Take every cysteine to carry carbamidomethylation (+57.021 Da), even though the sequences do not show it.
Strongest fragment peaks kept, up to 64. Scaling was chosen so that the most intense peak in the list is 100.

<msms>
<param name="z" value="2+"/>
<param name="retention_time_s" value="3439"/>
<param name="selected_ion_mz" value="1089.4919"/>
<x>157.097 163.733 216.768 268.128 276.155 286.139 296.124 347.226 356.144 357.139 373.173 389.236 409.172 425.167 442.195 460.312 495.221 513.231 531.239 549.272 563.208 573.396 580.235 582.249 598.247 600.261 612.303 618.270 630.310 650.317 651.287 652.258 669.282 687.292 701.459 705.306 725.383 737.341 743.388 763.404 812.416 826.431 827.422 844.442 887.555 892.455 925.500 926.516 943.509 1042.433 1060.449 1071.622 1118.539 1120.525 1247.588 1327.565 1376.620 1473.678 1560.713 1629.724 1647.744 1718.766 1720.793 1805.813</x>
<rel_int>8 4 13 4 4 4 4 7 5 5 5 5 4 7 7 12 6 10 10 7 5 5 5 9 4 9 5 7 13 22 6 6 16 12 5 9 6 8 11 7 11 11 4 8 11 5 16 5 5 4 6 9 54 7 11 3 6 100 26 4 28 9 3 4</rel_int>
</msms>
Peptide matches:
* GVESSASSPEEPEEITCLEK, firm
PTMs: only the fixed ones; Precursor mass error: +0.5 ppm; Share of listed intensity explained: 61%; Cleavages seen: 16 of 19; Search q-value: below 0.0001; Protein: A-kinase anchoring protein 12 (AKAP12, A0A3Q1MSB2); Species: Bos taurus
Fragment ions: b2 = 157.097, b3-18 = 268.128, y2 = 276.155, b3 = 286.139, internal-PEE = 356.144, b4 = 373.173, y3 = 389.236, b5-18 = 442.195, b6-18 = 513.231, b6 = 531.239, y4 = 549.272, b7-18 = 600.261, b7 = 618.270, y5 = 650.317, b8-18 = 687.292, b8 = 705.306, y12^2 = 737.341, y6 = 763.404, y7 = 892.455, b11-18 = 1042.433, b11 = 1060.449, y9 = 1118.539, y10 = 1247.588, y11 = 1376.620, y12 = 1473.678, y13 = 1560.713, b16 = 1629.724, y14 = 1647.744, y15 = 1718.766, y16 = 1805.813

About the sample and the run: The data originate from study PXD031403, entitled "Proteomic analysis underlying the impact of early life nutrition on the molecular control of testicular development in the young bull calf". Biological source: Bos taurus. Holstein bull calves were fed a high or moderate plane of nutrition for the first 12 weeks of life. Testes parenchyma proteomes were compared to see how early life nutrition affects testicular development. Sample details: material: testes parenchyma. Proteolysis was carried out with trypsin. Fragment spectra were generated by HCD and measured on Q Exactive.